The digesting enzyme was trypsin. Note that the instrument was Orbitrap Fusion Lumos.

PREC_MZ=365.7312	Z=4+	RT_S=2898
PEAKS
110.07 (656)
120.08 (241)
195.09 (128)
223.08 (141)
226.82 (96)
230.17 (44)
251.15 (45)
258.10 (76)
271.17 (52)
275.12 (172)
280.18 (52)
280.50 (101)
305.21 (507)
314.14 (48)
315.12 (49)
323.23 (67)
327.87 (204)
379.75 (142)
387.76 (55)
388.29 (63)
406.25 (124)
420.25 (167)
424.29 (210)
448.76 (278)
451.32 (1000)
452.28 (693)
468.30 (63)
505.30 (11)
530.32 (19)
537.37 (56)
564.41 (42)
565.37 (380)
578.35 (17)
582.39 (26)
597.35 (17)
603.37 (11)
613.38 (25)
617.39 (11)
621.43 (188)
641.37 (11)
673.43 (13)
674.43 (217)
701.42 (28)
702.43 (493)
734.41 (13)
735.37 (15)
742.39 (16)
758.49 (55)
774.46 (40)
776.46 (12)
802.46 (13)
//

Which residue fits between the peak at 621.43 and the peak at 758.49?
Spacing 137.06 -> histidine (H), residue mass 137.06.

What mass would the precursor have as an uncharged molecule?
1458.896 Da [(m/z − 1.00728) × 4].

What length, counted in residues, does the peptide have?
7 residues.

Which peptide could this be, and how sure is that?
- (tmtpro)-FLHHGIK(tmtpro) (prob. 99%)

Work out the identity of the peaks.
110.07 = immonium H, 120.08 = immonium F, 195.09 = internal HG, 251.15 = internal LH, 275.12 = internal HH, 280.50 = b4+++, 305.21 = intact tag, 379.75 = y4++, 420.25 = b4++, 424.29 = a1, 448.76 = b5++, 451.32 = y1, 452.28 = b1, 505.30 = b6++, 537.37 = a2, 565.37 = b2, 621.43 = y3, 674.43 = a3, 702.43 = b3, 758.49 = y4

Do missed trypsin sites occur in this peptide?
The peptide contains none.

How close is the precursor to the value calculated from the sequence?
Against the calculated m/z of 365.7312, the error is 0.0 ppm.